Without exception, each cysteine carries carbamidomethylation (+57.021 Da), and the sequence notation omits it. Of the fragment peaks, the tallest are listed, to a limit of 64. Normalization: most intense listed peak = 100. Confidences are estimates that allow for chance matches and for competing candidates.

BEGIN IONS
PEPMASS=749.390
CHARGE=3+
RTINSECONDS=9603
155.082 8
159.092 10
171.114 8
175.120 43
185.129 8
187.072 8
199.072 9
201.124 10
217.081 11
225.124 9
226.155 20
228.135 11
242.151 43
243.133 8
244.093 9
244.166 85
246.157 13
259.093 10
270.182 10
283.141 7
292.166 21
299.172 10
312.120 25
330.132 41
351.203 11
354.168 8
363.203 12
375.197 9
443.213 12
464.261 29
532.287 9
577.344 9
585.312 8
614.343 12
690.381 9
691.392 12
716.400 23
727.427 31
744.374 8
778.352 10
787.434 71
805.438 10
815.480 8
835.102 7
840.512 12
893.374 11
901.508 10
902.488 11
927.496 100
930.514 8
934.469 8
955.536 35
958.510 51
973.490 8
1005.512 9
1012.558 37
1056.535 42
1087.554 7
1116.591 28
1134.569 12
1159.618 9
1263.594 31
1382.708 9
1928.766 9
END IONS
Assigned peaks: 175.120 is y1+, 246.157 is y2+, 375.197 is y3+, 690.381 is y6+, 787.434 is y7+, 958.510 is y9+, 1087.554 is y10+, 614.343 is b6+, 727.427 is b7+, 840.512 is b8+, 955.536 is b9+, 1012.558 is b10+, 1159.618 is b11+
Sequence: RPVGGFLLDGFQ[Deamidated]GNPTTLEAR
Assignment confidence: high
Alternatives: RPVGGFLLDGFQGNPTTLEAR picked at isotope +1 - very low
Modified residues: deamidation on Q12
Molecular formula: C100H156N28O31
Calculated monoisotopic mass: 2245.1491 Da
Explained intensity: 29%
Bonds covered: 12 of 20
Source protein: Queuine tRNA-ribosyltransferase accessory subunit 2 (QTRT2, Q9H974)
Protein positions: 212-232
Species: Homo sapiens
Neutral mass: 2245.148 Da
Residues the ladder does not order: R1-F6, G13-N14, T16-L18

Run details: The sample is from Homo sapiens. The sample: material: colon mucosa biopsy (sigmoid); clinical group: healthy control; method: nanoLC C18, Q Exactive Plus, positive DDA, label-free. Enzyme used for proteolysis: trypsin. Fragmentation technique: HCD.